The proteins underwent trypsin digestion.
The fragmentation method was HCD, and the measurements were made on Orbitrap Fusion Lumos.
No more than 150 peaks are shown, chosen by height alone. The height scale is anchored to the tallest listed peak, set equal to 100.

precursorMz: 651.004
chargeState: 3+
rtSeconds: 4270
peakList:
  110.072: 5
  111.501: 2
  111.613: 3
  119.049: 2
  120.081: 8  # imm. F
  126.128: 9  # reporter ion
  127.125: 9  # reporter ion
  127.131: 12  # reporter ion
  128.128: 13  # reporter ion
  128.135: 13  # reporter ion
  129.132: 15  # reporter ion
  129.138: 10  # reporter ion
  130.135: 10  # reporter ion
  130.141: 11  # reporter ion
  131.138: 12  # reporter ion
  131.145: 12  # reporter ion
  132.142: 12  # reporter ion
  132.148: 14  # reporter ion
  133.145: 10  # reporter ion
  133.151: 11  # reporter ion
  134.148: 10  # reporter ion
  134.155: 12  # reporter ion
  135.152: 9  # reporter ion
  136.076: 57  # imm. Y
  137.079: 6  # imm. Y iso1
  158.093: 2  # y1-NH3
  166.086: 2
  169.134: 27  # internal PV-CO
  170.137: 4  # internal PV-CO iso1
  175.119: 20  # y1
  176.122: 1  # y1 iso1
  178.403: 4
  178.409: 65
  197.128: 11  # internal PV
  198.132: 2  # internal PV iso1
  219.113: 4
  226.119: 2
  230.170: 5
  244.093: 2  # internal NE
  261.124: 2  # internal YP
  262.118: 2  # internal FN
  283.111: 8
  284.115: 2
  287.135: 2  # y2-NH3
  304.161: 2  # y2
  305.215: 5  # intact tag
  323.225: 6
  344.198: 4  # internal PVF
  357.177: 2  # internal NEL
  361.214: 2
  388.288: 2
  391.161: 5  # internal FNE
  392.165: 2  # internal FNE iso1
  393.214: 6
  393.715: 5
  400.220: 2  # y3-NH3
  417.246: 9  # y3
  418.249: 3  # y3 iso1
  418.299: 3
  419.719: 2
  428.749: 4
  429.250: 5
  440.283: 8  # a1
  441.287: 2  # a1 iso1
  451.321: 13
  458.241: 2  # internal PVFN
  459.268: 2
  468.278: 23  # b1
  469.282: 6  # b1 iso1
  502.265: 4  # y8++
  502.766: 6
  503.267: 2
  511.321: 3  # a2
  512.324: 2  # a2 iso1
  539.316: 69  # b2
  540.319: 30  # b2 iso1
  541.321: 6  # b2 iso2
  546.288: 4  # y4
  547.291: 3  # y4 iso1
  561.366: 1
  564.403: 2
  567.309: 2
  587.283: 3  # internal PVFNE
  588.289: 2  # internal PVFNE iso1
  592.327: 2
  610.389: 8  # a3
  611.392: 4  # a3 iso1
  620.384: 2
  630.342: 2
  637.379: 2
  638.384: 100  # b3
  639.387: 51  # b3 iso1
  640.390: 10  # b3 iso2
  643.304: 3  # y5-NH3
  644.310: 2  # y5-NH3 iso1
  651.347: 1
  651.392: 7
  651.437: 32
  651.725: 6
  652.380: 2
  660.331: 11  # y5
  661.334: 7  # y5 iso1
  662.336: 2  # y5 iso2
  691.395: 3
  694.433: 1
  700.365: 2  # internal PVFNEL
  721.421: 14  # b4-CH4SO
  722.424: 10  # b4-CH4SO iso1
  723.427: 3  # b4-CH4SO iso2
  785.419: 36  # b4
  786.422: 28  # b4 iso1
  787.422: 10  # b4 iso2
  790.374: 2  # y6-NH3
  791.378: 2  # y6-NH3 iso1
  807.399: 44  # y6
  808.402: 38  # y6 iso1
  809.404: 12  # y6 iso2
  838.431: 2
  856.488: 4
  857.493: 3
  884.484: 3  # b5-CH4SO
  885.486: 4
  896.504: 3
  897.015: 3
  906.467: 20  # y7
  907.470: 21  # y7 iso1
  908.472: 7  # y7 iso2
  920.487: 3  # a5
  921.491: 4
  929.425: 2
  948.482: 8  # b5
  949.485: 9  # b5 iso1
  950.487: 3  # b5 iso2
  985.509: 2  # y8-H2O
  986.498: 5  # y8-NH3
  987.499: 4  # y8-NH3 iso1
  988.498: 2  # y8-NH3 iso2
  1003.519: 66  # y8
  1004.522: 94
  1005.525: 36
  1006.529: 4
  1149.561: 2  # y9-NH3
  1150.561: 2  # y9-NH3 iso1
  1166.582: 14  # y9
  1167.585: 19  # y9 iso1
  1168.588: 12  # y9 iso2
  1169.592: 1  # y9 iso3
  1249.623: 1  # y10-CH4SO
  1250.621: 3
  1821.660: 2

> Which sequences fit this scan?
[TMTpro]-YAVM[Oxidation]YPVFNELER
Match confidence: confident, 99%